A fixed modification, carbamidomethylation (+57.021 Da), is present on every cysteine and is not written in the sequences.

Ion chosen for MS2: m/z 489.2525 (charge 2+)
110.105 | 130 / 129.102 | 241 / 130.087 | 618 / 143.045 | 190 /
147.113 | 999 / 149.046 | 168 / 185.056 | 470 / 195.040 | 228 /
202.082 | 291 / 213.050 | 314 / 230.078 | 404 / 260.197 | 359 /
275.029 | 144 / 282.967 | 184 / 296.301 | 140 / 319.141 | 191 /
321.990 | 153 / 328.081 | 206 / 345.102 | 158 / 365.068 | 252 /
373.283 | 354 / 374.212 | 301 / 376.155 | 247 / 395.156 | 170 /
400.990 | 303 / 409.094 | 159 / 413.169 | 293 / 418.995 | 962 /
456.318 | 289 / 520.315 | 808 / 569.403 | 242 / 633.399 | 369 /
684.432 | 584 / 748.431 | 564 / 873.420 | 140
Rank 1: DNDIM[Oxidation]LIK
Probability: 99%
Error: +0.5 ppm
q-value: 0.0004
Termini: one end was not made by the enzyme
Stretches of unproven order: D1-N2
Assigned peaks: 147.11 = y1, 520.32 = y4, 130.09 = y1-NH3, 684.43 = y6-CH4SO, 748.43 = y6, 230.08 = b2, 633.40 = y5, 260.20 = y2, 373.28 = y3, 213.05 = b2-NH3, 374.21 = internal IM[Oxidation]L, 202.08 = a2, 456.32 = y4-CH4SO, 376.16 = internal DIM[Oxidation], 569.40 = y5-CH4SO, 129.10 = y1-H2O, 328.08 = b3-NH3, 345.10 = b3

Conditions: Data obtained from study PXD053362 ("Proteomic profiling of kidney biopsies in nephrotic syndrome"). The analysed material came from Homo sapiens. Experimental condition: material: laser-microdissected kidney biopsy tissue (FFPE); clinical group: idiopathic nephrotic syndrome. The digest was prepared with trypsin. Spectra were recorded on Orbitrap Exploris 480 using HCD fragmentation.